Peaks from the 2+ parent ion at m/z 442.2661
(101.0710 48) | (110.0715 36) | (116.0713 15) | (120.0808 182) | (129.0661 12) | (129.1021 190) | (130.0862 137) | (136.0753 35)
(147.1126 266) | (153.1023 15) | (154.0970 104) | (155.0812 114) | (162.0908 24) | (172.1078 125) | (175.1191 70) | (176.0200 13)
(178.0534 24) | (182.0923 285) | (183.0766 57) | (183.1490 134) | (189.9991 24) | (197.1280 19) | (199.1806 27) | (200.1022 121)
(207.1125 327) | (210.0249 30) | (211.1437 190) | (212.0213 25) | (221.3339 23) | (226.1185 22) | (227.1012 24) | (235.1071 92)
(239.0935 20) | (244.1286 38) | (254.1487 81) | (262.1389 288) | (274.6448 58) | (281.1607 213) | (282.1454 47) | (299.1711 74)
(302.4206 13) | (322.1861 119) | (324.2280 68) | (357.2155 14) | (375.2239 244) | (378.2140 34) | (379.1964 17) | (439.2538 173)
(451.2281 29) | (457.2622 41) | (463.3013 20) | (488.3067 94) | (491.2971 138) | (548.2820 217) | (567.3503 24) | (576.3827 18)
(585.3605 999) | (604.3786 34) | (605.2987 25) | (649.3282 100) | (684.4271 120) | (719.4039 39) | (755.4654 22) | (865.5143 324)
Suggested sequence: QAVPLLDK, confident, 99%
Monoisotopic mass: 882.5175 Da; Mass error: +0.2 ppm; Bond coverage: 7 of 7; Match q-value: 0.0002; Observed mass: 882.518 Da
Peaks accounted for: y1 +K = 147.1126 | y2 +D = 262.1389 | y3 +L = 375.2239 | y4 +L = 488.3067 | y5 +P = 585.3605 | y6 +V = 684.4271 | y7 +A = 755.4654 | b2 +QA = 200.1022 | b3 +V = 299.1711 | y1-H2O = 129.1021 | y1-NH3 = 130.0862 | y2-H2O = 244.1286 | y3-H2O = 357.2155 | y5-H2O = 567.3503 | b2-H2O = 182.0923 | b2-NH3 = 183.0766 | b3-H2O = 281.1607 | b3-NH3 = 282.1454 | b4-H2O = 378.2140 | b4-NH3 = 379.1964 | b5-H2O = 491.2971 | b6-H2O = 604.3786 | b7-H2O = 719.4039 | a1 = 101.0710 | a2 = 172.1078 | internal PL-CO = 183.1490 | internal VP = 197.1280 | internal PL = 211.1437 | internal PLL = 324.2280 | internal PLLD = 439.2538

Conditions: Proteolysis: trypsin. Acquisition was done on Orbitrap Fusion. Fragment peaks have been charge-reduced to 1+ wherever their charge could be determined.